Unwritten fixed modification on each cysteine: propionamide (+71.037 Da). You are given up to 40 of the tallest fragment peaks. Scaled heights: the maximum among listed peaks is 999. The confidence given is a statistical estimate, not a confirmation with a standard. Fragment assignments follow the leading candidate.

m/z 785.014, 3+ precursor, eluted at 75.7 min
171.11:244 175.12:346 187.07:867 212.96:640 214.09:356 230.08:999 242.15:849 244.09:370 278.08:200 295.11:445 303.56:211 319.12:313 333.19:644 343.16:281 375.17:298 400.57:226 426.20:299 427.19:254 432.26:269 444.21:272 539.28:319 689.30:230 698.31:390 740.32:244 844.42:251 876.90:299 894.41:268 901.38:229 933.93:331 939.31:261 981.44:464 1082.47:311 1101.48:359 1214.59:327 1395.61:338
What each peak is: 333.19 y2, 432.26 y3, 894.41 y7, 981.44 y8, 1082.47 y9, 1395.61 y12, 698.31 y12^2, 295.11 b2, 740.32 b6, 689.30 y12-18^2, 375.17 internal M(+15.99)VQ
Peptide call: FM(+15.99)VQSMFAPTDTSDM(+15.99)EAVWK
Match confidence: 90%
Elemental formula: C103H153N23O34S3; Matched intensity: 30%; Bonds covered: 8 of 19; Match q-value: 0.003; Neutral mass: 2352.020 Da

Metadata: The sample was prepared from Bos taurus. Cleavage enzyme: trypsin. For these measurements the instrument was Q Exactive HF.